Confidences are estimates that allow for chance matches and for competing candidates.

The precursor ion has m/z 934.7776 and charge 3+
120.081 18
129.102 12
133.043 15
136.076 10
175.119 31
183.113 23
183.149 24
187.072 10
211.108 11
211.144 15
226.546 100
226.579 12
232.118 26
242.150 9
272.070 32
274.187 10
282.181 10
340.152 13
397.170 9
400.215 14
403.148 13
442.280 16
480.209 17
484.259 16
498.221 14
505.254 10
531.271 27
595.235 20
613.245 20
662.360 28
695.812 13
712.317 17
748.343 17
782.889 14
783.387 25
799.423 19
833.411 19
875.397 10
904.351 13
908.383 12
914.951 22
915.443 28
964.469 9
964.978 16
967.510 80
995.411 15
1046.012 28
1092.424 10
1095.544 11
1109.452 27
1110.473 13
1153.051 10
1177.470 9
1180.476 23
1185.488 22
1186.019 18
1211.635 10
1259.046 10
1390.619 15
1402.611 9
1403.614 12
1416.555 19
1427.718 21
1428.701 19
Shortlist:
* [-17.0265]-QVEGTDVYVYTHSEMLPAHGYPGLR (confidence 99%)
Calculated mass: 2801.3119 Da
Precursor error: -0.3 ppm
Share of listed intensity explained: 51%
Cleavages seen: 17 of 24
Precursor neutral mass: 2801.311 Da
What each peak is:
immonium Y: 136.076
y1: 175.119
a2: 183.113
internal-LP-CO: 183.149
internal-EG: 187.072
b2: 211.108
internal-LP: 211.144
internal-LPA: 282.181
b3: 340.152
b4: 397.170
y7²⁺: 400.215
internal-EGTD: 403.148
y4: 442.280
b5-H2O: 480.209
y9²⁺: 484.259
b5: 498.221
b6-H2O: 595.235
b6: 613.245
y6: 662.360
b7: 712.317
y14²⁺: 782.889
y14²⁺ isotope: 783.387
y7: 799.423
y15²⁺: 833.411
y16²⁺: 914.951
y17²⁺: 964.469
y17²⁺ isotope: 964.978
y9: 967.510
y18²⁺: 1046.012
y19²⁺: 1095.544
y20²⁺: 1153.051
y11: 1211.635
y13: 1427.718

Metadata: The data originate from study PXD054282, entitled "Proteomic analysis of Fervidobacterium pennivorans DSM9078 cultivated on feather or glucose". The sample comes from Fervidobacterium pennivorans DSM 9078. The enzyme used for digestion was trypsin. The instrument was Orbitrap Exploris 480.